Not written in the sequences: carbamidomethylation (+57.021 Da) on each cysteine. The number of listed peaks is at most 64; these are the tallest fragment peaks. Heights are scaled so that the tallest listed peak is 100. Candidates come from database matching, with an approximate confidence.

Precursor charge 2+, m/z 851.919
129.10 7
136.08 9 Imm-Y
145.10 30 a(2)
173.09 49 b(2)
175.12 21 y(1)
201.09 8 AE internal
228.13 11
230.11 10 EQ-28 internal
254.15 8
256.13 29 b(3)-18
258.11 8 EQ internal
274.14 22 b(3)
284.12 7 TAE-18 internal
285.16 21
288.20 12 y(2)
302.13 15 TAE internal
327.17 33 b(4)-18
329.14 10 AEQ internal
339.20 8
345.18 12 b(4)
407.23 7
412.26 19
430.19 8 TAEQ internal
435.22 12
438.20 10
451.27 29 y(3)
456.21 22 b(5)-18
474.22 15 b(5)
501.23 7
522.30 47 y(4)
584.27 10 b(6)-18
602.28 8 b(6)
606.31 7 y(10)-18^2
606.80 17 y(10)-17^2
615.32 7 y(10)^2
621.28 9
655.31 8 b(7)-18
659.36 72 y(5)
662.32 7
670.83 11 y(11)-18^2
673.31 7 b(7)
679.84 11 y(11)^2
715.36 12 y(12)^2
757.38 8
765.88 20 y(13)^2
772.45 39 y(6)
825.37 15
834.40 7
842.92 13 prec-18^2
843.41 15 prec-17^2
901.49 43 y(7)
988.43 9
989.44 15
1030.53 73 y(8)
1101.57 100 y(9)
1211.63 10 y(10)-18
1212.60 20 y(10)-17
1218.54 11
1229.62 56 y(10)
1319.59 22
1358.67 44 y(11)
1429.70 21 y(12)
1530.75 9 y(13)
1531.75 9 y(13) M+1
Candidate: TATAEQAEEIHAYIR
ID confidence: confident
Also possible: none close
Mods: none
Formula: C73H115N21O26
Share of listed intensity explained: 83%
Bond coverage: 13 of 14
Organism: Segatella baroniae
Order not shown by the fragments: T1-A2

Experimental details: Origin (species): Segatella baroniae B14. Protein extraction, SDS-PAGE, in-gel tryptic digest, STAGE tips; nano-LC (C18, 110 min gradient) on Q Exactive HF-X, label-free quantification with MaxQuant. The sample: strain: B14; material: cells; medium: M2-B. Cleavage enzyme: trypsin. Acquired with HCD fragmentation.